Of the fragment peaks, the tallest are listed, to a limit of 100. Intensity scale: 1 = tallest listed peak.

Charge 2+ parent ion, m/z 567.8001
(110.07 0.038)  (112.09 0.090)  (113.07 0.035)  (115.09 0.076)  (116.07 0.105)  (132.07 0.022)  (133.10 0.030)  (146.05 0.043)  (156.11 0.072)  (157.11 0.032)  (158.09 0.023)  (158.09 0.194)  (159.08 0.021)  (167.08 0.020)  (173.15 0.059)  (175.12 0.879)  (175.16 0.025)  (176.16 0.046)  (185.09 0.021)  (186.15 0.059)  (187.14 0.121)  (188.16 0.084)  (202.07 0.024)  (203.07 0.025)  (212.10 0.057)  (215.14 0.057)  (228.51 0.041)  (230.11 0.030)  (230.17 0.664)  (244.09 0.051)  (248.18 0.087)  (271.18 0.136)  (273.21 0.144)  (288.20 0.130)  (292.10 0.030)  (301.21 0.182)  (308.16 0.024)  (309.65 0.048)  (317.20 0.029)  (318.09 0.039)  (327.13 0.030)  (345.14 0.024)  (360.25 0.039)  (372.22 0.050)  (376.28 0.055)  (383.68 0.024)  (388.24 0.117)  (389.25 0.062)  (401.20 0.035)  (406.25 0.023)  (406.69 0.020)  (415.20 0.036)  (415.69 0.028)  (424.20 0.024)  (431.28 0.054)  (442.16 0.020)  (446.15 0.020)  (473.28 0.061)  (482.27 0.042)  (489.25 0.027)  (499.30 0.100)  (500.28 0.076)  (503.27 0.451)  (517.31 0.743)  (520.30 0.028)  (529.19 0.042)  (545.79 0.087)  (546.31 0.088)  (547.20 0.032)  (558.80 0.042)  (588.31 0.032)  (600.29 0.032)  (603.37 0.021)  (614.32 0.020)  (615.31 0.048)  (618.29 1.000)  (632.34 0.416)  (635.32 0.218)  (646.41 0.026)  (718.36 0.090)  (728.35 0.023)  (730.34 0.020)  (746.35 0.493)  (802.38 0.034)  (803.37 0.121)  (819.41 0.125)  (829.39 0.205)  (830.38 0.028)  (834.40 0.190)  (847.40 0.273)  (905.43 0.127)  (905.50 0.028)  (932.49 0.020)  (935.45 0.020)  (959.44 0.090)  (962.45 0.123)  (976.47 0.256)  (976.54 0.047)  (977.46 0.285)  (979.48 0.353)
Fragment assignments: 112.09 is Imm-R-17, 157.11 is y1-18, 158.09 is y1-17, 175.12 is y1, 187.14 is TI-28 internal, 203.07 is SD internal, 212.10 is QT-18 internal, 215.14 is TI internal, 230.11 is QT internal, 230.17 is cleaved tag, 244.09 is DQ internal, 271.18 is y2-17, 273.21 is a1, 288.20 is y2, 301.21 is b1, 308.16 is y5-17^2, 318.09 is SDD internal, 327.13 is DQT-18 internal, 345.14 is DQT internal, 360.25 is a2, 372.22 is y3-17, 388.24 is b2, 389.25 is y3, 446.15 is SDDQ internal, 499.30 is y4-18, 500.28 is y4-17, 503.27 is b3, 517.31 is y4, 558.80 is parent-18^2, 600.29 is b4-18, 614.32 is y5-18, 615.31 is y5-17, 618.29 is b4, 632.34 is y5, 718.36 is a5, 728.35 is b5-18, 730.34 is y6-17, 746.35 is b5, 819.41 is a6, 829.39 is b6-18, 830.38 is b6-17, 834.40 is y7, 847.40 is b6
Putative peptide: (tmt)-ASDDQTIR (prob. 99%)
Molecular formula: C43[13C]4H80N13[15N]O18; Monoisotopic mass: 1133.5880 Da; Mass error: -2.0 ppm; Intensity explained: 68%; Bond coverage: 7 of 7; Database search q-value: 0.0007; From protein: Coatomer subunit alpha (COP1, P53622); Residues: 113-120; Order taken from the database: none

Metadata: Biological source: Saccharomyces cerevisiae. The sample: strain: BY4743 (diploid); material: isolated nuclei. Proteins were proteolysed with trypsin. Instrument | Q Exactive.